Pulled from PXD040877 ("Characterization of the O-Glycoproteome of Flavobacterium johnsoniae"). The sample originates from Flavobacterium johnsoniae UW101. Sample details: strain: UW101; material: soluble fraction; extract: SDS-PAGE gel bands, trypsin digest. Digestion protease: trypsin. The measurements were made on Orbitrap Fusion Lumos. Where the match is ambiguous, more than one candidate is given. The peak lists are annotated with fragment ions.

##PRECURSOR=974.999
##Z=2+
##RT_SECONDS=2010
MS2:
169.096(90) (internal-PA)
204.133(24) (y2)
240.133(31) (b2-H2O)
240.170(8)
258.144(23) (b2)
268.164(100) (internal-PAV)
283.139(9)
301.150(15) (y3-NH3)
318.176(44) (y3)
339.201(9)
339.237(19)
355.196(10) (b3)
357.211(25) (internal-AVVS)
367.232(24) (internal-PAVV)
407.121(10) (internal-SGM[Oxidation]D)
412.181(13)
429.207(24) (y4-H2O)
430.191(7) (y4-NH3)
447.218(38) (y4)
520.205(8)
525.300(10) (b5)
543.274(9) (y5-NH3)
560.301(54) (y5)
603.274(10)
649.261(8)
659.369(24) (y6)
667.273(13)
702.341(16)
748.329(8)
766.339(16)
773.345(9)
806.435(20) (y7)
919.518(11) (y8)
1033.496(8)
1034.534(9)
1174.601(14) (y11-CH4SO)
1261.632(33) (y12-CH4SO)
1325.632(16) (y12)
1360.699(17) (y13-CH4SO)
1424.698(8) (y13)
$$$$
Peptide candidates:
1. EKPAVVSGM[Oxidation]DLFVIENGK 99%
PTMs: oxidation on M9
Calculated mass: 1947.9976 Da
Bonds covered: 11 of 17
Protein: Glyoxalase/bleomycin resistance protein/dioxygenase (Fjoh_3191, A5FF04)
Protein positions: 306-323
Taxon: Flavobacterium johnsoniae
Precursor neutral mass: 1947.983 Da
Residues the ladder does not order: E1-K2, A4-V5, S7-D10, G17-K18